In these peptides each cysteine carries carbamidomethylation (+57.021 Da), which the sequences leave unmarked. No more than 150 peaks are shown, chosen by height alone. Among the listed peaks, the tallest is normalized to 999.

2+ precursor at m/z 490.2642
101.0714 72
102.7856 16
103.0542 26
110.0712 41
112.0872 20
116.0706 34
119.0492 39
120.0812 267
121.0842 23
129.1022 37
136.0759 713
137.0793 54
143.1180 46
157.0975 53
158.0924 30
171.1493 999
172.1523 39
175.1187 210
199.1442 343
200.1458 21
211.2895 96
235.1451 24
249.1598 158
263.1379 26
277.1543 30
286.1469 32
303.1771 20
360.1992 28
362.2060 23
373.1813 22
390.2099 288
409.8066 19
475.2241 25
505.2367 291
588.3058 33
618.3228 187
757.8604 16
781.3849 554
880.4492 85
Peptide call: VVYIDSQR [99%]
Modifications: none | Explained intensity: 84% | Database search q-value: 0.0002 | Organism: Cupriavidus necator | Neutral mass: 978.514 Da | Order not fixed by the main ion series: none
Assignments:
a2	171.1493
Imm-Y	136.0759
y6	781.3849
b2	199.1442
y4	505.2367
y3	390.2099
y1	175.1187
y5	618.3228
int YI-CO	249.1598
y7	880.4492
Imm-Q	101.0714
Imm-Y M+1	137.0793
a2 M+1	172.1523
y2-NH3	286.1469
int YI	277.1543
y1-NH3	158.0924
int VY	263.1379
int VY-CO	235.1451
b3	362.2060
y3-NH3	373.1813
b2 M+1	200.1458
Imm-R-NH3	112.0872
y2	303.1771

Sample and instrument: Source organism: Cupriavidus necator H16. The sample: strain: Re2058/pCB113 (derived from H16); material: promoter pull-down eluate from crude protein extract; medium: mineral salts medium with canola oil and urea; treatment: promoter DNA pull-down. The protein sample was treated with trypsin for digestion. What were the spectra measured on? Q Exactive HF. Multiply charged fragments may be listed at their singly charged m/z, since the data were charge-deconvoluted.